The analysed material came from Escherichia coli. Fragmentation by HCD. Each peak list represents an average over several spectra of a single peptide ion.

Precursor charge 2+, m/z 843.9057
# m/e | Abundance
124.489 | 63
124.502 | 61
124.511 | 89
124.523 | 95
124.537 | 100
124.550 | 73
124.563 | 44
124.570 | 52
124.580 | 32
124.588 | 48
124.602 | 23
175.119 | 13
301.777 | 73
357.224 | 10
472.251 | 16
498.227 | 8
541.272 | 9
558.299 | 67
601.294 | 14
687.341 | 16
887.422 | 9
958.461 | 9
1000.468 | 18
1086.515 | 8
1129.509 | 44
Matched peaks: {"y1+": 175.119, "b3+": 357.224, "b4+": 472.251, "y5-NH3+": 541.272, "y5+": 558.299, "b5+": 601.294, "y6+": 687.341, "y8+": 887.422, "y9+": 958.461, "b9+": 1000.468, "y10+": 1086.515, "b10+": 1129.509}
Top hit: SLRDEQAAEEPQASR
Estimated confidence: high
Molecular formula: C67H111N23O28
Calculated monoisotopic mass: 1685.7969 Da
Bond coverage: 8 of 14
Species: Escherichia coli
Stretches of unproven order: S1-R3, A8-E9, P11-S14